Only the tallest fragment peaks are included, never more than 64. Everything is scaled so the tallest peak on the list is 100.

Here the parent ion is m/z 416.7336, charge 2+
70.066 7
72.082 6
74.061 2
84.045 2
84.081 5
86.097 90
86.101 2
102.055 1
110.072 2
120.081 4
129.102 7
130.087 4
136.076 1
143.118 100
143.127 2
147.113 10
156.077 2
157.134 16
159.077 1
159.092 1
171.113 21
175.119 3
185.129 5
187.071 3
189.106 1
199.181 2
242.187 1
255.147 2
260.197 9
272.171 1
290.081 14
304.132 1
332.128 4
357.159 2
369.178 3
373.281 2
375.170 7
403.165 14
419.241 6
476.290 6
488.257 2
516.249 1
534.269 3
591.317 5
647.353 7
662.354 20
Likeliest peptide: GLADCLIK (0.99)
PTMs: none
Theoretical neutral mass: 831.4524 Da
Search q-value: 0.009
Residues whose order the peaks leave open: G1-L2
Ions assigned: a2 143.118; Imm-L/I 86.097; b2 171.113; y6 662.354; int LA-CO 157.134; int LADC 403.165; int ADC 290.081; y1 147.113; y2 260.197; y1-H2O 129.102; y4 476.290; y5 591.317; int LA 185.129; Imm-K-NH3 84.081; int DCL 332.128; y1-NH3 130.087; int AD 187.071; y3 373.281; int AD-CO 159.077; y2-H2O 242.187

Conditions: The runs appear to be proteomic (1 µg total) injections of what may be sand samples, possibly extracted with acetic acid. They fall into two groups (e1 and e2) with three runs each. Proteins were digested with trypsin. Fragmentation = HCD.